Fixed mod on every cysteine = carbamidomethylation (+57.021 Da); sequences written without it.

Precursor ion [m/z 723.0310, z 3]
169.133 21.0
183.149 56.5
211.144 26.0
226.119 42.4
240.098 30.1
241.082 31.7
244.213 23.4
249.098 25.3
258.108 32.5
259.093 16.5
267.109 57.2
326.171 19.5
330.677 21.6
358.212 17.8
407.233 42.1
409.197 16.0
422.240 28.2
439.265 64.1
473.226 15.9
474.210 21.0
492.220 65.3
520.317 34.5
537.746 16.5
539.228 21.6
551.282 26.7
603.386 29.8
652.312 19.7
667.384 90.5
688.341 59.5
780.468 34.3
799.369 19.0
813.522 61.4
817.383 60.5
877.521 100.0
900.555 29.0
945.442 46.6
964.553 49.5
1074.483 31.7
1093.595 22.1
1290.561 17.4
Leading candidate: EHPQPVEQEESPIFIM(+15.99)IK (0.99)
Mods: oxidation on M16 | Precursor error: +2.1 ppm | Matched intensity: 93% | Bond coverage: 12 of 17 | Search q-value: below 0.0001 | Protein: Transmembrane protein (EHI_057700, C4M705) | Species: Entamoeba histolytica | Precursor neutral mass: 2166.071 Da
Fragment annotation: internal PI-CO at 183.149; internal PI at 211.144; internal PQ at 226.119; internal EQ-H2O at 240.098; internal EE-H2O at 241.082; b(2)-H2O at 249.098; internal EQ at 258.108; internal EE at 259.093; b(2) at 267.109; internal PVE at 326.171; internal PIF at 358.212; y(3) at 407.233; b(7)^2 at 409.197; internal PQPV at 422.240; y(7)^2 at 439.265; b(8)^2 at 473.226; b(4)-H2O at 474.210; b(4) at 492.220; y(4) at 520.317; b(9)^2 at 537.746; internal PQPVE at 551.282; y(5)-CH4SO at 603.386; y(5) at 667.384; b(6) at 688.341; y(6) at 780.468; b(7)-H2O at 799.369; y(7)-CH4SO at 813.522; b(7) at 817.383; y(7) at 877.521; y(8)-CH4SO at 900.555; b(8) at 945.442; y(8) at 964.553; b(9) at 1074.483; y(9) at 1093.595; b(11) at 1290.561

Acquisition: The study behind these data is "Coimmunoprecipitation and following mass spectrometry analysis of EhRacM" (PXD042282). The sample was sourced from Entamoeba histolytica HM-1:IMSS. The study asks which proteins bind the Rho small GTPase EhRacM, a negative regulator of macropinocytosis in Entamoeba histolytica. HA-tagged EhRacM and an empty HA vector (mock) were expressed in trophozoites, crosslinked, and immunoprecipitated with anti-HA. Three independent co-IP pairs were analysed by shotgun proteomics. DSP crosslinking, anti-HA agarose immunoprecipitation, HA-peptide elution; SP3 cleanup, reduction/alkylation, on-bead trypsin digestion; nanoLC C18 reverse-phase, Orbitrap Fusion Lumos DDA with HCD; Mascot/Scaffold search. Recorded for this sample: strain: HM-1:IMSS; material: trophozoites; genotype: HA-EhRacM overexpression; treatment: DSP crosslinking; medium: BIS medium; extract: anti-HA co-immunoprecipitation eluate. Digestion: trypsin. Data acquired on Orbitrap Fusion Lumos.